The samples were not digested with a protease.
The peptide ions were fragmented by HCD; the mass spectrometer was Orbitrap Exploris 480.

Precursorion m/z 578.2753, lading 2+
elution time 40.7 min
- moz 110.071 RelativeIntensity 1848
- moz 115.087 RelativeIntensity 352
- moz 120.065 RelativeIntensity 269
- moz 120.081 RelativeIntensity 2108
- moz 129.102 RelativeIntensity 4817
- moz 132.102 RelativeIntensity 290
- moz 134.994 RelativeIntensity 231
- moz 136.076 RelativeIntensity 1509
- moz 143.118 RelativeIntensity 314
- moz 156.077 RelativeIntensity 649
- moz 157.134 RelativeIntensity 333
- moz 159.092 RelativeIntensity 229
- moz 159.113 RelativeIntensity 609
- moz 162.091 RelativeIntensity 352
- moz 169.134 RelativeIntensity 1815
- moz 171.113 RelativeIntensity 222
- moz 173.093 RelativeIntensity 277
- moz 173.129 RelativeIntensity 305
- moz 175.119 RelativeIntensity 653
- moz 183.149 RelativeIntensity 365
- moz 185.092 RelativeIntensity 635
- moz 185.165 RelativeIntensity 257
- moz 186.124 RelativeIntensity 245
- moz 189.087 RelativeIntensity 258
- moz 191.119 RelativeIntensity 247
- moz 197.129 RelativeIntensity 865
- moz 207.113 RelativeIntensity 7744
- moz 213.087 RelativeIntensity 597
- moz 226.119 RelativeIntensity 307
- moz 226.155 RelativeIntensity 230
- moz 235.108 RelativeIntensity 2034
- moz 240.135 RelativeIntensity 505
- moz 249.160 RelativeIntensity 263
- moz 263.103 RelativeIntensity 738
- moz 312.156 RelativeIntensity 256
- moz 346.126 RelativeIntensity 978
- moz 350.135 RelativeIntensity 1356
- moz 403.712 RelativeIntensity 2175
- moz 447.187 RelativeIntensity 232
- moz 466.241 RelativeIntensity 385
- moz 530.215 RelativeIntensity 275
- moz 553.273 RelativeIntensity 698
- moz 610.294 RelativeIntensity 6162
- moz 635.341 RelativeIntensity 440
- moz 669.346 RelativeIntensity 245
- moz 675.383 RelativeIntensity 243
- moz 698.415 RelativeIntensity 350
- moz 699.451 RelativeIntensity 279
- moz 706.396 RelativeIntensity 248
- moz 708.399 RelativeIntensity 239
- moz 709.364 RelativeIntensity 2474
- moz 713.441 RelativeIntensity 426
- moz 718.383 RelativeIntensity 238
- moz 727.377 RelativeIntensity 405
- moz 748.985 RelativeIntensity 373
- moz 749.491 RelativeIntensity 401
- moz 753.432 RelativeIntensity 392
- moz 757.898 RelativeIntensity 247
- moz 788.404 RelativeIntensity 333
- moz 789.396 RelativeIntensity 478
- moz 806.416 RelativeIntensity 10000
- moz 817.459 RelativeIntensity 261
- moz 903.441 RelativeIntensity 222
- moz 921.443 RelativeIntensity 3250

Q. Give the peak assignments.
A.
120.081: imm. F
136.076: imm. Y
169.134: int PV-CO
175.119: y1
185.092: int DP-CO
197.129: int PV
207.113: a2
213.087: int DP
235.108: b2
263.103: int FD
312.156: int DPV
350.135: b3
403.712: y7 2+
447.187: b4
466.241: y3
553.273: y4
610.294: y5
709.364: y6
788.404: y7-H2O
789.396: y7-NH3
806.416: y7
903.441: y8-H2O
921.443: y8

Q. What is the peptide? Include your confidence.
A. {"SFDPVGSYQR": 0.99}